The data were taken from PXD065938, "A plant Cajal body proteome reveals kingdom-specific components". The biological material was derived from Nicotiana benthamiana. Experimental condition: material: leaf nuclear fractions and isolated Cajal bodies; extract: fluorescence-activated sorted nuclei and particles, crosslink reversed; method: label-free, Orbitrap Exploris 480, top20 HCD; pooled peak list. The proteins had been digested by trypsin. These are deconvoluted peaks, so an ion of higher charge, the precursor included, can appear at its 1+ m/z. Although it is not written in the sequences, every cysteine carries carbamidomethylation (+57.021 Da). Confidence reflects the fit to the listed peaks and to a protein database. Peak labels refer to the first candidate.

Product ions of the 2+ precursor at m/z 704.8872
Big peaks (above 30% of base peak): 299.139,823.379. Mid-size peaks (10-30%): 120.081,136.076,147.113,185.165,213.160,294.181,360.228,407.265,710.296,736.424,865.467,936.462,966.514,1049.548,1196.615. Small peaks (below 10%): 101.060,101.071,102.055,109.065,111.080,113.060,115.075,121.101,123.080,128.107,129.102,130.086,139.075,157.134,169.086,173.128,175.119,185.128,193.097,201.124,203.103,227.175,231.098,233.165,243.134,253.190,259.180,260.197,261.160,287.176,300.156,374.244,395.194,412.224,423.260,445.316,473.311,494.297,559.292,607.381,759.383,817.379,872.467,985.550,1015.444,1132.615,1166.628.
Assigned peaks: F immonium 120.081, y1 175.119, a2 185.165, b2 213.160, b3 360.228, internal LFL 374.244, a4 445.316, b4 473.311, y5 710.296, y6-CH4SO 759.383, y6 823.379, y7-CH4SO 872.467, y7 936.462, y8-CH4SO 985.550, y8 1049.548, y9-CH4SO 1132.615, y9 1196.615
Candidates, best first:
- VLFLILM[Oxidation]DLCR - firm, 99%
PTMs: oxidation on M7 | Backbone bonds with an ion: 6 of 10 | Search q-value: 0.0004 | Observed mass: 1407.760 Da | Residues the ladder does not order: V1-L2, M7-C10